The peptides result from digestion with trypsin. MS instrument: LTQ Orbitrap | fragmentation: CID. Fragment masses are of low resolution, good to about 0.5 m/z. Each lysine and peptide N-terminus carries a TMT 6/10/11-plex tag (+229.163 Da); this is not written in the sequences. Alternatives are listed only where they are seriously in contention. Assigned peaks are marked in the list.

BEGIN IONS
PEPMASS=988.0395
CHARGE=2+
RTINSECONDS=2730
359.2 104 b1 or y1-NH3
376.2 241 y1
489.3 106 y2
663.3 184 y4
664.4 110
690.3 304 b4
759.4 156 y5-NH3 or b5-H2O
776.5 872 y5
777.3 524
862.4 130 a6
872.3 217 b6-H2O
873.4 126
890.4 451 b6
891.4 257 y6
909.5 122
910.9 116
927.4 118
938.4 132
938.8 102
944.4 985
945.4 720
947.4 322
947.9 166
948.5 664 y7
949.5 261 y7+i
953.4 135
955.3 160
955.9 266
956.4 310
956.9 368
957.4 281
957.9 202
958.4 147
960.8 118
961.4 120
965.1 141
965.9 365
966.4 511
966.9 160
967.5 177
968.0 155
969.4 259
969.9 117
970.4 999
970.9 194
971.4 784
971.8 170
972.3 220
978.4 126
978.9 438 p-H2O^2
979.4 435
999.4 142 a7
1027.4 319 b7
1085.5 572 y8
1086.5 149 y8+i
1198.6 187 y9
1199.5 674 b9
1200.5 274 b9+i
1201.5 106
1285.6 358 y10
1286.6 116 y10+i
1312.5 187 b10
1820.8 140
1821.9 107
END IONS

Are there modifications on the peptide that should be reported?
No modification to report.

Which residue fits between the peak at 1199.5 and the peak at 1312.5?
Between the peaks lies a gap of 113.0, matching leucine or isoleucine (L/I), for which the residue mass is 113.1.

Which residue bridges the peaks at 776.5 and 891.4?
The gap amounts to 114.9; the matching residue is aspartate (D) at residue mass 115.0.

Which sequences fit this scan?
#1 ETTESLHGDISSLK (prob. 99%)